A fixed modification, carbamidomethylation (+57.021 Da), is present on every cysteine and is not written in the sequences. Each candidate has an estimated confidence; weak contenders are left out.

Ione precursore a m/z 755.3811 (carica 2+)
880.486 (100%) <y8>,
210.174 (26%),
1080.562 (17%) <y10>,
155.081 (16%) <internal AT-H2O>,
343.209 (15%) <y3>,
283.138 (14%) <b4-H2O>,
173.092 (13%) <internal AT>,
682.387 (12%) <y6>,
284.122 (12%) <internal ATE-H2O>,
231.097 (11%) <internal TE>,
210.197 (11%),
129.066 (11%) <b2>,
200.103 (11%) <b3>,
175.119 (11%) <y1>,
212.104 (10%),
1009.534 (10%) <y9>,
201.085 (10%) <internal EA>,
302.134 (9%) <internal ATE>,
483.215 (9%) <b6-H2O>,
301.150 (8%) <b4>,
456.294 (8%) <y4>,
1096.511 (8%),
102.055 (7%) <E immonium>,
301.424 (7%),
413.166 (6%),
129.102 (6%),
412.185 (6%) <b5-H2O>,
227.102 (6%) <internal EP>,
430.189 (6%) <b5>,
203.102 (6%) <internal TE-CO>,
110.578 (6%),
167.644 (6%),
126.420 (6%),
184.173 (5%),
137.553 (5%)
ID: AGATEAEPTPELPAR (0.99)
Elemental formula: C64H104N18O24; Precursor error: +0.4 ppm; Bond coverage: 10 of 14; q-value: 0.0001; Organism: Cupriavidus necator; Precursor neutral mass: 1508.748 Da

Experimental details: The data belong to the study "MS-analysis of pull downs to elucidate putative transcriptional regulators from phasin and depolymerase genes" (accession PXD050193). Taxonomy: Cupriavidus necator H16. Experimental condition: strain: Re2058/pCB113 (derived from H16); material: promoter pull-down eluate from crude protein extract; medium: mineral salts medium with canola oil and urea; treatment: promoter DNA pull-down. Proteolytic enzyme: trypsin. Spectra from Q Exactive HF. Where isotope peaks gave a fragment's charge, it was converted to its singly charged m/z.